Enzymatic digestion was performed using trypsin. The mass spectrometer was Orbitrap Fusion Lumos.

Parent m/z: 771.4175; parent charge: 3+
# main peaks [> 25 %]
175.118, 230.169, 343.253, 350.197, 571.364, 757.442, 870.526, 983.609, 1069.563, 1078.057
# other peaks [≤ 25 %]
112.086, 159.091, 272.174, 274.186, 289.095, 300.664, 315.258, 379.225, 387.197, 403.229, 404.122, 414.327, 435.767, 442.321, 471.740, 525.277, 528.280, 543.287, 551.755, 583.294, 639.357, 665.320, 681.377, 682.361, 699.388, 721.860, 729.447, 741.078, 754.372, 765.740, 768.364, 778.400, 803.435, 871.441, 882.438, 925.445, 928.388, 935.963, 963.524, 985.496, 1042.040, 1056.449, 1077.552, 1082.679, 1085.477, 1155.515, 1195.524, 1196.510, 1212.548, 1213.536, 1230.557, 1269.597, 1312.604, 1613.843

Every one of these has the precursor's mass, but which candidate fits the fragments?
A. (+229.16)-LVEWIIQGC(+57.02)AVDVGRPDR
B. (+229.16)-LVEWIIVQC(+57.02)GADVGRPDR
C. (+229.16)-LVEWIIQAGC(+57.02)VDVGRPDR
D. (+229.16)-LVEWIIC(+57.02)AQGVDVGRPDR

Answer: B

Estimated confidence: almost certain
What each peak is:
| m/z | ion |
|---|---|
| 112.086 | imm(R-17) |
| 159.091 | imm(W) |
| 175.118 | y1 |
| 230.169 | cleaved tag |
| 289.095 | int. QC(+57.02) |
| 300.664 | y5^2 |
| 315.258 | a1 |
| 343.253 | b1 |
| 350.197 | y6^2 |
| 387.197 | y3 |
| 404.122 | int. C(+57.02)GAD |
| 414.327 | a2 |
| 442.321 | b2 |
| 471.740 | y9^2 |
| 528.280 | int. VEWI |
| 551.755 | y10^2 |
| 571.364 | b3 |
| 583.294 | y5-17 |
| 665.320 | y12^2 |
| 681.377 | y6-18 |
| 682.361 | y6-17 |
| 699.388 | y6 |
| 721.860 | y13^2 |
| 729.447 | a4 |
| 757.442 | b4 |
| 765.740 | p-17^3 |
| 778.400 | y14^2 |
| 870.526 | b5 |
| 871.441 | y15^2 |
| 925.445 | y9-17 |
| 935.963 | y16^2 |
| 963.524 | b15^2 |
| 983.609 | b6 |
| 985.496 | y17^2 |
| 1069.563 | b17^2 |
| 1082.679 | b7 |
| 1085.477 | y10-17 |
| 1212.548 | y11-18 |
| 1213.536 | y11-17 |
| 1230.557 | y11 |
| 1312.604 | y12-17 |
| 1613.843 | b12 |